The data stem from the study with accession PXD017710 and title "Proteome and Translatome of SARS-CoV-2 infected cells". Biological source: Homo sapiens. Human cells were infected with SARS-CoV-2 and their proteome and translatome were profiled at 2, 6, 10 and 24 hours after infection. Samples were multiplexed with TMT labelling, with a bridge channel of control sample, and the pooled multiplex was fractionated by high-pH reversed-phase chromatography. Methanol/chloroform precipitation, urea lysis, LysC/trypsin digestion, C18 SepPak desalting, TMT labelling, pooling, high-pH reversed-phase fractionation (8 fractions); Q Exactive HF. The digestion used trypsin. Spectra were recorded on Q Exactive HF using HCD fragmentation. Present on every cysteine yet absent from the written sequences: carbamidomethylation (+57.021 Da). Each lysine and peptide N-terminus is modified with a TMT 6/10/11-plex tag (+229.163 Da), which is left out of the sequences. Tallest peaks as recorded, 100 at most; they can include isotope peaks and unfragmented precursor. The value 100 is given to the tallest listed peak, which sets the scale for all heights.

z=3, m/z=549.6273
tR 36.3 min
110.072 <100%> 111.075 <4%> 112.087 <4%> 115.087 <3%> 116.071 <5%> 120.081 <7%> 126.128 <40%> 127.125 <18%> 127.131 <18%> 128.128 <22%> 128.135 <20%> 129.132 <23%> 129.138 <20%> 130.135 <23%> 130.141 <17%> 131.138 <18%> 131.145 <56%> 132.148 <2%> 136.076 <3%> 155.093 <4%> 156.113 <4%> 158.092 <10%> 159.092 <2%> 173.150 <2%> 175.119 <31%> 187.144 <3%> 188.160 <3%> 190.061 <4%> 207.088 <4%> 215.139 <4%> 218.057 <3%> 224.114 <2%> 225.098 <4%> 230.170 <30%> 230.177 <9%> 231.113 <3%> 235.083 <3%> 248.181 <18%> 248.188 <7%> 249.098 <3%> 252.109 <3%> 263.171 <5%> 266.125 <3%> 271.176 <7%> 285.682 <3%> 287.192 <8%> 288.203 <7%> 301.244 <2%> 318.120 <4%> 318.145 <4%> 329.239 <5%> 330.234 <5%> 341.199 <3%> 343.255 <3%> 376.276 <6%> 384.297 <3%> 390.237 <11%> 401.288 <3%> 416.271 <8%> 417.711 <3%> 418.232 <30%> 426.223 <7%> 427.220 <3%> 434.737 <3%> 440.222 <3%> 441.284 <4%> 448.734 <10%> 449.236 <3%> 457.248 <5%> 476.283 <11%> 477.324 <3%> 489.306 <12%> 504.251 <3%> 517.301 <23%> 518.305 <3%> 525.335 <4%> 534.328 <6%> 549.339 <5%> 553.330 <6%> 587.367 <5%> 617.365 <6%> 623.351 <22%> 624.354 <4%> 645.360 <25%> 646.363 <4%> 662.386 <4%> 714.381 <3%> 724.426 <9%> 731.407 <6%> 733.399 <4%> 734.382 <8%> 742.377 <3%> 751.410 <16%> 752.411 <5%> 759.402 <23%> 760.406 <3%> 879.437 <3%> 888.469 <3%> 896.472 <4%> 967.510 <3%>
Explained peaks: 175.119: y1 +R; 288.203: y2 +L; 476.283: y4 +ST; 623.351: y5 +F; 751.410: y6 +Q; 888.469: y7 +H; 287.192: b1 +G; 418.232: b2 +M; 517.301: b3 +V; 645.360: b4 +Q; 759.402: b5 +N; 448.734: b6^2 +H; 158.092: y1-NH3; 271.176: y2-NH3; 733.399: y6-H2O; 734.382: y6-NH3; 742.377: b5-NH3; 879.437: b6-NH3; 440.222: b6-NH3^2; 504.251: b7-NH3^2; 390.237: a2; 489.306: a3; 617.365: a4; 731.407: a5; 187.144: internal-TL-CO; 215.139: internal-TL; 224.114: internal-NH-CO; 252.109: internal-NH; 266.125: internal-HQ; 110.072: Imm-H; 112.087: Imm-R-NH3; 120.081: Imm-F; 230.170: cleaved tag; 126.128: reporter ion; 127.125: reporter ion; 127.131: reporter ion; 128.128: reporter ion; 128.135: reporter ion; 129.132: reporter ion; 129.138: reporter ion; 130.135: reporter ion; 130.141: reporter ion; 131.138: reporter ion; 131.145: reporter ion; 111.075: Imm-H iso1; 132.148: reporter ion iso1; 449.236: b6^2 iso1; 518.305: b3 iso1; 624.354: y5 iso1; 646.363: b4 iso1; 752.411: y6 iso1; 760.406: b5 iso1
Candidates:
1. GMVQNHQFSTLR, near certain
Modified residues: only the fixed ones
Formula: C68[13C]4H116N21[15N]O20S
Matched intensity: 78%
Bonds covered: 10 of 11
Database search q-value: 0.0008
Protein: A-kinase anchor protein 17A (AKAP17A, Q02040)
Species: Homo sapiens
Order not shown by the fragments: S9-T10
Likely interfering peptide: VSHQAGDHWLIR/3 at m/z 549.97, with 401.288: y3; 416.271: b2; 553.330: b3; 587.367: y4; 724.426: y5; 896.472: y7; 967.510: y8